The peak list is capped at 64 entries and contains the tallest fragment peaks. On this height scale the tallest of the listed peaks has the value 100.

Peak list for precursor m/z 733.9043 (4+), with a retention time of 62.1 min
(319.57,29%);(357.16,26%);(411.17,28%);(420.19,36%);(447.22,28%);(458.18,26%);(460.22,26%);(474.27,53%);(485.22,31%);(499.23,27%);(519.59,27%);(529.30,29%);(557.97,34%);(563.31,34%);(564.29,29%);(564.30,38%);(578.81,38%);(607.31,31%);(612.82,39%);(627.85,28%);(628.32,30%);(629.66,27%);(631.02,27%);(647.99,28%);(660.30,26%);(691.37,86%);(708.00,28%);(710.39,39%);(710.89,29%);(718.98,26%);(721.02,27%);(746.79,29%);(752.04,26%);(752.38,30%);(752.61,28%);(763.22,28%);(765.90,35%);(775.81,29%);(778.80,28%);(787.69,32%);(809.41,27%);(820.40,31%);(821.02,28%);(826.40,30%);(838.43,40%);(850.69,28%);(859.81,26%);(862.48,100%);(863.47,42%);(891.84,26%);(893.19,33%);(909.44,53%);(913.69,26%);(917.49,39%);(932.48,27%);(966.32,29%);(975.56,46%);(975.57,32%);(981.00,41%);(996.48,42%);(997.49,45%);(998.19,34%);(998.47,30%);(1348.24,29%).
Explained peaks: 563.31 -> y4; 607.31 -> b5; 660.30 -> b6-H2O; 691.37 -> y5; 710.39 -> b13^2+; 820.40 -> y6-H2O; 838.43 -> y6; 862.48 -> b8; 863.47 -> b8 M+1; 909.44 -> y7; 975.56 -> b9; 996.48 -> y8
Top hit: WLAVHALAIPTVFFLGSISAM[Oxidation]QFIQR
Confidence: 90%
Mass error: +1.6 ppm
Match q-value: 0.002
From protein: Cytochrome b559 subunit beta (psbF, P05334)
Observed mass: 2931.588 Da

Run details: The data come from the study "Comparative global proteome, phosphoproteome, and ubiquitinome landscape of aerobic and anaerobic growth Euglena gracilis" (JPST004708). Species: Euglena gracilis. Experimental condition: strain: NIES-48; material: cells; treatment: anaerobic (sealed, dark, no shaking, 2 days); medium: nitrogen-free modified Cramer-Myers medium pH 3.5; extract: K-epsilon-GG ubiquitin remnant peptide enrichment; method: timsTOF HT, 60 min gradient, DDA. Proteins were proteolysed with trypsin. Low-resolution MS/MS; allow 0.5 m/z on fragment masses.